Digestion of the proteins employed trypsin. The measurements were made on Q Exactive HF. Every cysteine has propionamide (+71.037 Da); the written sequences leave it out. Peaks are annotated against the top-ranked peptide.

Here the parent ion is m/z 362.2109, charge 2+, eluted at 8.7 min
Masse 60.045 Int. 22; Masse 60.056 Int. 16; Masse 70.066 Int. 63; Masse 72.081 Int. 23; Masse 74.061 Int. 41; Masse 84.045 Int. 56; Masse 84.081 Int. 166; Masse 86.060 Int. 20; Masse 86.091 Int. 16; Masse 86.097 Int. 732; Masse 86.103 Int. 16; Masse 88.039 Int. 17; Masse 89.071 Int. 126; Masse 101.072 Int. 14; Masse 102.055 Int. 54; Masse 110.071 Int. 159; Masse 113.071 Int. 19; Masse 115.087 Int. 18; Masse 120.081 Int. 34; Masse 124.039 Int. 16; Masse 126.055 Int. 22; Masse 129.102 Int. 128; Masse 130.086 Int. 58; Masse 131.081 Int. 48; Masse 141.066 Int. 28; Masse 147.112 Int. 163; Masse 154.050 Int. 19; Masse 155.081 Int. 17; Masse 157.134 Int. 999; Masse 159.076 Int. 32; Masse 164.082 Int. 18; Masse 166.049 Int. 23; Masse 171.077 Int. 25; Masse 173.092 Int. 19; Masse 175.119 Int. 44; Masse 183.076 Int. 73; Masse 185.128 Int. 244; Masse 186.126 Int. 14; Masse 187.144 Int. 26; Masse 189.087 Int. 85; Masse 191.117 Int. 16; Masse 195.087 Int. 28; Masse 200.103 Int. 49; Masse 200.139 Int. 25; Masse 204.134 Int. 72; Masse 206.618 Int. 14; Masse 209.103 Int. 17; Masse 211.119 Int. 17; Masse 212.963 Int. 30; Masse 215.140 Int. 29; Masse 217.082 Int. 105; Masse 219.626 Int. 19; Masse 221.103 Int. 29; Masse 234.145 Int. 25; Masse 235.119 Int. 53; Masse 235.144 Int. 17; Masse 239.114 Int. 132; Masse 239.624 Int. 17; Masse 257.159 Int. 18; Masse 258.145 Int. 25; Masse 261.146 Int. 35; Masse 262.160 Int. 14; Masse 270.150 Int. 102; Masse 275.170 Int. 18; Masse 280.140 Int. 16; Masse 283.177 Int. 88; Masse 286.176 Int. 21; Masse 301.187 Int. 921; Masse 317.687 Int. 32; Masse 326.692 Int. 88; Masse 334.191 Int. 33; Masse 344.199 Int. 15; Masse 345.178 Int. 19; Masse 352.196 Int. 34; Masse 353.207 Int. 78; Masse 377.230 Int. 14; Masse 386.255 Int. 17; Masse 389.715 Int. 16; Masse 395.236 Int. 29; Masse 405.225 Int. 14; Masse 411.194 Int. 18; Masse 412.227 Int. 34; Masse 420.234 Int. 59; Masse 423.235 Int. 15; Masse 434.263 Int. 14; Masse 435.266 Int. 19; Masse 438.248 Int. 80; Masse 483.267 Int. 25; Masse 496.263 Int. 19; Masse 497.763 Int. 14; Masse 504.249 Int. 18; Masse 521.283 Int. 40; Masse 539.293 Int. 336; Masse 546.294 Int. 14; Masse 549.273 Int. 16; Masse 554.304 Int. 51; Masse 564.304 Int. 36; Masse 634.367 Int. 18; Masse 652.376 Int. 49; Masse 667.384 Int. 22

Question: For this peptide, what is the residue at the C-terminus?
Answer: Lysine, written K.

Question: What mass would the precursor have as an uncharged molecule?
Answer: The expression (m/z − 1.00728) × 2 evaluates to 722.407 Da.

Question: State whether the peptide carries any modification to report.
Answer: No.

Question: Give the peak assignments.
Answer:
| m/z | ion |
|---|---|
| 147.112 | y1 +K |
| 204.134 | y2 +G |
| 301.187 | y3 +P |
| 438.248 | y4 +H |
| 219.626 | y4^2+ |
| 539.293 | y5 +T |
| 270.150 | y5^2+ |
| 652.376 | y6 +L |
| 326.692 | y6^2+ |
| 185.128 | b2 +AL |
| 286.176 | b3 +T |
| 423.235 | b4 +H |
| 129.102 | y1-H2O |
| 130.086 | y1-NH3 |
| 186.126 | y2-H2O |
| 283.177 | y3-H2O |
| 420.234 | y4-H2O |
| 521.283 | y5-H2O |
| 261.146 | y5-H2O^2+ |
| 634.367 | y6-H2O |
| 317.687 | y6-H2O^2+ |
| 405.225 | b4-H2O |
| 157.134 | a2 |
| 353.207 | precursor-H2O^2+ |
| 155.081 | internal PG |
| 187.144 | internal LT-CO |
| 211.119 | internal TH-CO |
| 215.140 | internal LT |
| 221.103 | internal TH-H2O |
| 235.119 | internal HP |
| 239.114 | internal TH |
| 352.196 | internal LTH |
| 70.066 | imm P |
| 74.061 | imm T |
| 84.081 | imm K-NH3 |
| 86.097 | imm L/I |
| 110.071 | imm H |

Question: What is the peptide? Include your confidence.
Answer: ALTHPGK
Estimated confidence: confident, 99%

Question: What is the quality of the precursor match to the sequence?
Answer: From the calculated m/z, 362.2110, an error of -0.4 ppm follows.

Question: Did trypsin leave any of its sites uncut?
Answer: Missed sites: 0.

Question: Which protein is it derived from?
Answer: Tricarboxylate transport protein, mitochondrial (SLC25A1, F1MXY8), residues 21 to 27.

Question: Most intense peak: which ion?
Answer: m/z 157.134, ion a2, the first 2 residues (AL), charge 1+, minus CO.